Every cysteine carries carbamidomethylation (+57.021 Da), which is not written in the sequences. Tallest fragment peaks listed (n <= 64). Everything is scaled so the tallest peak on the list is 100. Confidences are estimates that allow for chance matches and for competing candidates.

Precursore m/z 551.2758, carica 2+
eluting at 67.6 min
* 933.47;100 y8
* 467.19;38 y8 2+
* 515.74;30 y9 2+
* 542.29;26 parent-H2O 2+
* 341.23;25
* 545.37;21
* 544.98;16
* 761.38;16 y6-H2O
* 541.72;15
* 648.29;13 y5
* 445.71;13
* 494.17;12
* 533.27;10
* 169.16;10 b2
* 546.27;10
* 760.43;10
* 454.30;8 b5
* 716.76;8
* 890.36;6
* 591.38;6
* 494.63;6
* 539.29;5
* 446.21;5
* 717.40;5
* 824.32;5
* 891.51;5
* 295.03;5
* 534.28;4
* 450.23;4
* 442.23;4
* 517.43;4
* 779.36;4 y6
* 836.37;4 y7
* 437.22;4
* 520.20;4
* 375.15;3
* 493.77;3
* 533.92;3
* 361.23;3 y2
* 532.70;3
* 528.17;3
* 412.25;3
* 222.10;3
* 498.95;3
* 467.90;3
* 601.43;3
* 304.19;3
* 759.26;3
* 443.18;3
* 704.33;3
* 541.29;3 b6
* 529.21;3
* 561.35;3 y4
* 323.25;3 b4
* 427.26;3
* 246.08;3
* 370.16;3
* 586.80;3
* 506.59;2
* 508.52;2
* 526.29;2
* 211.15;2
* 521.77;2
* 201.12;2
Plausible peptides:
#1 APPGMSTVWR	99%
Formula: C49H76N14O13S | Error: -6.0 ppm | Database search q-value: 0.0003 | From protein: PSI-F (AB1Y20_009703, A0AB34K2W1) | Species: Prymnesium parvum | Measured neutral mass: 1100.537 Da | Residues whose order the peaks leave open: T7-V8, W9-R10

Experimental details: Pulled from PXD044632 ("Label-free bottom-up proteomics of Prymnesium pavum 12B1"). The sample was obtained from Prymnesium parvum. Proteolysis: trypsin. Instrument and fragmentation method: Orbitrap Fusion, CID. Fragment masses are of low resolution, good to about 0.5 m/z.